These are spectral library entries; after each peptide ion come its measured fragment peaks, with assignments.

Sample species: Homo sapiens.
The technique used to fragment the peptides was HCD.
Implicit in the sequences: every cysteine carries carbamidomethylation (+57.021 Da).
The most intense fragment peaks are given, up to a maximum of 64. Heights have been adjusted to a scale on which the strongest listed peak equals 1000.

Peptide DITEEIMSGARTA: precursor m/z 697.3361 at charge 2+
104.053 = 29 = imm(M)
129.065 = 32 = int(GA)
129.102 = 56
130.087 = 39
147.113 = 65
159.797 = 28
183.114 = 31
187.144 = 64 = int(IT-CO)
191.103 = 33 = y2
201.123 = 943 = a2
203.103 = 167 = int(TE-CO)
213.087 = 53 = int(TE-H2O)
215.138 = 35 = int(IT)
216.098 = 29 = int(SGA)
217.082 = 50
229.118 = 453 = b2
231.097 = 363 = int(TE)
250.107 = 29
259.094 = 64 = int(EE)
312.156 = 242 = b3-H2O
330.166 = 255 = b3
335.996 = 32
347.204 = 142 = y3
360.140 = 430 = int(TEE)
418.238 = 44 = y4
437.380 = 41
441.199 = 163 = b4-H2O
455.215 = 45
457.154 = 38
459.208 = 40 = b4
475.263 = 337 = y5
476.261 = 73
504.485 = 37
560.260 = 39 = a5
562.294 = 821 = y6
570.241 = 143 = b5-H2O
576.560 = 35
588.254 = 310 = b5
693.333 = 1000 = y7
701.332 = 63 = b6
723.358 = 35
806.419 = 687 = y8
812.125 = 39
894.854 = 36
935.464 = 524 = y9
953.462 = 38
964.490 = 54
1064.502 = 365 = y10
1165.552 = 381 = y11
1212.736 = 40
Probability: 0.99